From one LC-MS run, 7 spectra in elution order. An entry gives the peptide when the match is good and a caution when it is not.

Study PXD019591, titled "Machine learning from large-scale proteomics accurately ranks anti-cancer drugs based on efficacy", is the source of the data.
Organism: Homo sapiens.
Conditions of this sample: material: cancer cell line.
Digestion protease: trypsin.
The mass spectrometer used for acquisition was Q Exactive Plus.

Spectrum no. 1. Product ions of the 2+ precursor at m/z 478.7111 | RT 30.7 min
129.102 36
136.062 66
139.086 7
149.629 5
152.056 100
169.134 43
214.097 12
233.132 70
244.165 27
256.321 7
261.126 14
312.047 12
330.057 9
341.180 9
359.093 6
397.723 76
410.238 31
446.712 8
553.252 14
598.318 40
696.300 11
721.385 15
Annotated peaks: a2 (233.132), y6-H3PO4 (598.318), y1-H2O (129.102), y4-H3PO4 (410.238), y2 (244.165), b2 (261.126), y6 (696.300), parent-CH4SO++ (446.712)
Candidate sequences:
1. M(ox)ISTPS(ph)PK, 0.55
2. M(ox)IST(ph)PSPK, 0.25
3. M(ox)IS(ph)TPSPK, 0.10
Localization is not certain.
Protein: Nuclear cap-binding protein subunit 3 (NCBP3, Q53F19)
Position in protein: 410-417

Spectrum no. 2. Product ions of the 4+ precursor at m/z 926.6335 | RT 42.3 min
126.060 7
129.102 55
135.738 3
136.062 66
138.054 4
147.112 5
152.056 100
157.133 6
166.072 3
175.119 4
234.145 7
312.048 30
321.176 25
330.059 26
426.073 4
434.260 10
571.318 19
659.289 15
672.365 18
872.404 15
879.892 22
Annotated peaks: y1-H2O (129.102), y3 (321.176), y5 (571.318), y6 (672.365), y12++ (659.289), b15++ (872.404), y4 (434.260), y2 (234.145), y1 (147.112)
Candidate sequences:
1. KIALESEGRPEEQM(ox)ESDNC(cam)S(ph)GGDDDWTHLSSK, 0.40
2. KIALESEGRPEEQM(ox)ES(ph)DNC(cam)SGGDDDWTHLSSK, 0.30
3. KIALES(ph)EGRPEEQM(ox)ESDNC(cam)SGGDDDWTHLSSK, 0.20
Localization is not certain.
Protein: Sequestosome-1 (SQSTM1, Q13501)
Position in protein: 313-344

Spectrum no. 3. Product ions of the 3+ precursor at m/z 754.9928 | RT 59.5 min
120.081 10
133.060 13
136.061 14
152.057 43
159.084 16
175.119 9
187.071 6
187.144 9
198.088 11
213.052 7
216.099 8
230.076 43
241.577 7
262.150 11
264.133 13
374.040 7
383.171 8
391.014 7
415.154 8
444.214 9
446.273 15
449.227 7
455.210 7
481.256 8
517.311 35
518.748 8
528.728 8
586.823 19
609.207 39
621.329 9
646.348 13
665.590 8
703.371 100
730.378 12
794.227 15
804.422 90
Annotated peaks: y7 (703.371), y8 (804.422), b6-H3PO4 (609.207), y5 (517.311), y4 (446.273), y6 (646.348), y15++ (730.378), y2 (262.150), b3-H3PO4 (198.088), immonium F (120.081), y1 (175.119), internal GE (187.071)
Candidate sequences:
1. AGS(ph)PFS(ph)PPPSSSSLTGEAAISR, 0.55
2. AGSPFS(ph)PPPSSS(ph)SLTGEAAISR, 0.05
3. AGSPFS(ph)PPPSSSS(ph)LTGEAAISR, 0.05
4. AGSPFS(ph)PPPSS(ph)SSLTGEAAISR, 0.05
5. something unlisted, 0.30
Localization is not certain.

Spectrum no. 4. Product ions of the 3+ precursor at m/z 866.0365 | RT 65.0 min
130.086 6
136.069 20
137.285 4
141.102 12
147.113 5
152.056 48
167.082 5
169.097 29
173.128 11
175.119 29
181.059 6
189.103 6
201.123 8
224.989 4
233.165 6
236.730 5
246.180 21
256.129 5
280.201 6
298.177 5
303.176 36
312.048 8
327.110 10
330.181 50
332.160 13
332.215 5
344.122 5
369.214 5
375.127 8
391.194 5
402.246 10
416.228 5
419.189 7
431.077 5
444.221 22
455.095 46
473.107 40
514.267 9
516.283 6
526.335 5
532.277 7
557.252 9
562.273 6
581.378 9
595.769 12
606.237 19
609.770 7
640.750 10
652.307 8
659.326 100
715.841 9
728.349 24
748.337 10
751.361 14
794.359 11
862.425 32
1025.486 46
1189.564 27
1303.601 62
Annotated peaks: y5 (659.326), y2 (303.176), y1 (175.119), y6-H3PO4 (728.349), y9++ (606.237), internal PAY (332.160), a2 (173.128), y10-H3PO4++ (640.750), y3 (402.246), b5-H2O (514.267), y9-H3PO4++ (557.252), b2 (201.123), b5 (532.277), internal SPAY (419.189), y4 (562.273), b3 (298.177), b4 (369.214), internal SPA (256.129)
Candidate sequences:
1. LSPAYSLGSLTGAS(ph)PC(cam)QS(ph)PC(cam)VQR, 0.90
Backbone bonds with an ion: 10 of 22
Protein: Pleckstrin homology-like domain family B member 1 (PHLDB1, Q86UU1)
Position in protein: 538-560

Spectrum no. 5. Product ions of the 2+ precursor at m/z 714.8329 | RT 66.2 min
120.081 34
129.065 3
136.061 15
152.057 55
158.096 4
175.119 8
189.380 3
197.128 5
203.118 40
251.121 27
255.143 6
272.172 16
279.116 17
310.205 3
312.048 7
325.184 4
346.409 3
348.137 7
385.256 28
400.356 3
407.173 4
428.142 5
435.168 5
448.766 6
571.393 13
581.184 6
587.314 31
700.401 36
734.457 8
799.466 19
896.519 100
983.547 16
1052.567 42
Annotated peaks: y8 (896.519), y10-H3PO4 (1052.567), y6 (700.401), immonium F (120.081), y5 (587.314), y3 (385.256), a2 (251.121), y7 (799.466), b2 (279.116), y9 (983.547), y2 (272.172), y1 (175.119), b3-H3PO4 (348.137), y8++ (448.766), y2-NH3 (255.143), b4-H3PO4 (435.168), internal PV (197.128)
Candidate sequences:
1. FMS(ph)SPVLSDLPR, 0.95
Backbone bonds with an ion: 9 of 11
Protein: Proline-rich protein 5-like (PRR5L, Q6MZQ0)
Position in protein: 26-37

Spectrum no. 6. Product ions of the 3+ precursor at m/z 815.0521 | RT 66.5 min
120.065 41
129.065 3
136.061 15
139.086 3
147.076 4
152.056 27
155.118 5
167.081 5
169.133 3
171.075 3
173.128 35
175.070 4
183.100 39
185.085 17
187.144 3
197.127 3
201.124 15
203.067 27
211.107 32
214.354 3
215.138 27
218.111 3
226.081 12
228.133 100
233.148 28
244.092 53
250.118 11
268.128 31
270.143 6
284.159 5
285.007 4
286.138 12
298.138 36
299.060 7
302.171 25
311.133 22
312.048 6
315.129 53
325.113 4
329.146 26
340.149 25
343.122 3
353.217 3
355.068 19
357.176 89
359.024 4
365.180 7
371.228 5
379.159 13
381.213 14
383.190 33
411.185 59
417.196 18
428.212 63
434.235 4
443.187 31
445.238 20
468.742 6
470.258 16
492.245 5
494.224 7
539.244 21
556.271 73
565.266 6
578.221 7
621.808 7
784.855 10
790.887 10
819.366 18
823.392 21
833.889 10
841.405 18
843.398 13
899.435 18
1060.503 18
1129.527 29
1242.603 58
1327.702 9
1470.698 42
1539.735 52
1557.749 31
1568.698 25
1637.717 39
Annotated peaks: b2 (228.133), b3 (357.176), b5 (556.271), b4 (428.212), b4-NH3 (411.185), internal NEA (315.129), y1 (120.065), b2-NH3 (211.107), internal PST-H2O (268.128), internal NEAQ (443.187), y2 (233.148), y2-H2O (215.138), internal EAQ (329.146), b3-NH3 (340.149), y3-H2O (302.171), internal EAQ-H2O (311.133), b8-H2O (823.392), b5-NH3 (539.244), b17-H3PO4++ (899.435), b8 (841.405), y4-H2O (417.196), internal PSTIA (470.258), y15-H2O++ (843.398), internal PST (286.138)
Candidate sequences:
1. LNEAQPSTIATS(ph)MRDSLIDSLT, 0.25
2. LNEAQPSTIATSMRDS(ph)LIDSLT, 0.25
3. LNEAQPSTIAT(ph)SMRDSLIDSLT, 0.20
4. LNEAQPSTIATSMRDSLIDS(ph)LT, 0.10
5. something unlisted, 0.20
Localization is not certain.

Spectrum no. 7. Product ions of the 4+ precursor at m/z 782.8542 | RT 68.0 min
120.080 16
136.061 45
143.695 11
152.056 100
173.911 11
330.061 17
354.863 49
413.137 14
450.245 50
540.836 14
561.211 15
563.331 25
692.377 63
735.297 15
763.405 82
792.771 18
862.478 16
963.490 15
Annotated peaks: y6 (763.405), y5 (692.377), y3 (450.245), y4 (563.331), y7 (862.478), immonium F (120.080)
Candidate sequences:
1. S(ph)LSSS(ph)PQAQPPRPAELSDEEVAELFQR, 0.20
2. SLSSS(ph)PQAQPPRPAELS(ph)DEEVAELFQR, 0.10
3. S(ph)LSSSPQAQPPRPAELS(ph)DEEVAELFQR, 0.05
4. SLSS(ph)S(ph)PQAQPPRPAELSDEEVAELFQR, 0.05
5. something unlisted, 0.60
Localization is not certain.